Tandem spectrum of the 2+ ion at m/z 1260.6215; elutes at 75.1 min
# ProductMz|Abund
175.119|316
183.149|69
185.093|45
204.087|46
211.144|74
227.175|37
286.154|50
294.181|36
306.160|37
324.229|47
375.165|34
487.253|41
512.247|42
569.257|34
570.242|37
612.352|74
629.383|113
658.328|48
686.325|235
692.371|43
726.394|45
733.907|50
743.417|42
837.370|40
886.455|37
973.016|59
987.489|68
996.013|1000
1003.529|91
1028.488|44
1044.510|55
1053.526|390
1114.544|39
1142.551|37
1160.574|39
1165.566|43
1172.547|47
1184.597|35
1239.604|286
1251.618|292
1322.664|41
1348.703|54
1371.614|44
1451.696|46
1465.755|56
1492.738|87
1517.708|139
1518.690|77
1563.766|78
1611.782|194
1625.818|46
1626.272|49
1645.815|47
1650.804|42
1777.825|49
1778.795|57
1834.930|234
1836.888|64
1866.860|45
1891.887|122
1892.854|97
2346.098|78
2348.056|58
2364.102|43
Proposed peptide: VWEDRPSSAGSTPFPYNPLIMR
How sure: 0.99
Also possible: n/a
Mods: none; Formula: C114H170N30O33S; Calculated mass: 2519.2267 Da; Mass error: +0.7 ppm; Explained intensity: 67%; Taxon: Mus musculus
Fragment matches:
| m/z | ion |
|---|---|
| 175.12 | y1 |
| 183.15 | PL-CO internal |
| 185.09 | PS internal |
| 211.14 | PL internal |
| 227.18 | LI internal |
| 286.15 | b2 |
| 306.16 | y2 |
| 324.23 | PLI internal |
| 375.17 | PYN internal |
| 612.35 | y5-NH3 |
| 629.38 | y5 |
| 658.33 | a5 |
| 686.33 | b5 |
| 726.39 | y6-NH3 |
| 743.42 | y6 |
| 987.49 | y18-NH3++ |
| 996.01 | y18++ |
| 1003.53 | y8 |
| 1028.49 | b9 |
| 1044.51 | y19-H2O++ |
| 1053.53 | y19++ |
| 1172.55 | b11 |
| 1251.62 | precursor-H2O++ |
| 1348.70 | y11 |
| 1492.74 | y13 |
| 1517.71 | b14 |
| 1650.80 | y15 |
| 1777.83 | b16 |
| 1834.93 | y17 |
| 1891.89 | b17 |
| 2346.10 | b21 |

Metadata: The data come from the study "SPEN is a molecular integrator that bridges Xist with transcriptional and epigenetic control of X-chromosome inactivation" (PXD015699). The sample is from Mus musculus. The study asks how the Xist-binding protein SPEN mediates gene silencing during X-chromosome loss of activity in mouse embryos and embryonic stem cells. Proteomics after GFP-trap pull-down from nuclear extracts was used to identify protein partners of SPEN's SPOC domain. Recorded for this sample: material: nuclear extract; extract: GFP-trap immunoprecipitate. Proteins were subjected to digestion with trypsin. Fragmentation was carried out by HCD, with Q Exactive HF-X as the instrument.